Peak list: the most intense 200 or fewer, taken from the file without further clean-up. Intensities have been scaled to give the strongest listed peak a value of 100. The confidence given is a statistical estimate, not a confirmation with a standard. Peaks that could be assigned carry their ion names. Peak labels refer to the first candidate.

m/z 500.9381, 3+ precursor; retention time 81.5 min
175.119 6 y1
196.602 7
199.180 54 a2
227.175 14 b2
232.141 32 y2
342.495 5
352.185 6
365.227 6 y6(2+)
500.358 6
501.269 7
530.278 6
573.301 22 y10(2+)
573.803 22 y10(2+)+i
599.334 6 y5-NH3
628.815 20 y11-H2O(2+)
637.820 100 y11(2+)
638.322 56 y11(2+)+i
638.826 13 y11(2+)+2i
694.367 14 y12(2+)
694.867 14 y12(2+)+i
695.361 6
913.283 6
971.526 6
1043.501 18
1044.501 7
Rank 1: LIESAEELIRDGR
Estimated confidence: very high, 99%
Mods: none | Elemental formula: C63H109N19O23 | Calculated monoisotopic mass: 1499.7944 Da | Precursor error: -1.3 ppm | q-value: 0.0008 | Protein match: DnaJ homolog subfamily C member 3 (Dnajc3, Q91YW3) | Location: 271-283 | Observed mass: 1499.792 Da

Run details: The sample material stems from Mus musculus. The protease used was trypsin. Instrument: Orbitrap Exploris 480 (fragmentation by HCD).